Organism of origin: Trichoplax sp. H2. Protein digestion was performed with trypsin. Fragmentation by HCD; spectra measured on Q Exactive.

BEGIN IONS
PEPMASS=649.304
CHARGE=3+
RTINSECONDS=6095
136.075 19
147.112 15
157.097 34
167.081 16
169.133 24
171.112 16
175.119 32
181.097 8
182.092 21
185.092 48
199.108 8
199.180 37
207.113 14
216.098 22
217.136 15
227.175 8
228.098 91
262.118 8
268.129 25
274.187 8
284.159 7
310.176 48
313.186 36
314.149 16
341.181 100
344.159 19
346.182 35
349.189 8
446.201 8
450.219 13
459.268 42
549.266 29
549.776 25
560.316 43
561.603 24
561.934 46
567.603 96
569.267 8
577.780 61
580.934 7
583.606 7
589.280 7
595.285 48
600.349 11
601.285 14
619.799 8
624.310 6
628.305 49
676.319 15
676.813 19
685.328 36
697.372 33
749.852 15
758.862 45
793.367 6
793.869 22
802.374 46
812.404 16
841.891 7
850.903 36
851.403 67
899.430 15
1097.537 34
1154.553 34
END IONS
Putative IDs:
- GSTPSFNTGPTSDHTLGNR (0.99)
Modifications: none
Elemental formula: C80H124N26O31
Monoisotopic mass: 1944.8926 Da
Share of listed intensity explained: 66%
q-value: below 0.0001
Peak identities:
157.097,internal-PS-CO
167.081,internal-PS-H2O
171.112,internal-LG
175.119,y1
181.097,internal-TP-H2O
185.092,internal-PS
199.108,internal-TP
216.098,internal-NT
228.098,b3-H2O
262.118,internal-FN
346.182,y3
349.189,y6²⁺
446.201,internal-PSFN
450.219,y8²⁺
459.268,y4
549.266,y10²⁺
560.316,y5
567.603,y16³⁺
569.267,y11-NH3²⁺
577.780,y11²⁺
601.285,y17³⁺
619.799,y12-NH3²⁺
628.305,y12²⁺
676.319,y13-H2O²⁺
676.813,y13-NH3²⁺
685.328,y13²⁺
697.372,y6
749.852,y14-H2O²⁺
758.862,y14²⁺
793.367,y15-H2O²⁺
793.869,y15-NH3²⁺
802.374,y15²⁺
812.404,y7
841.891,y16-H2O²⁺
850.903,y16²⁺
851.403,y16²⁺ M+1
899.430,y8
1097.537,y10
1154.553,y11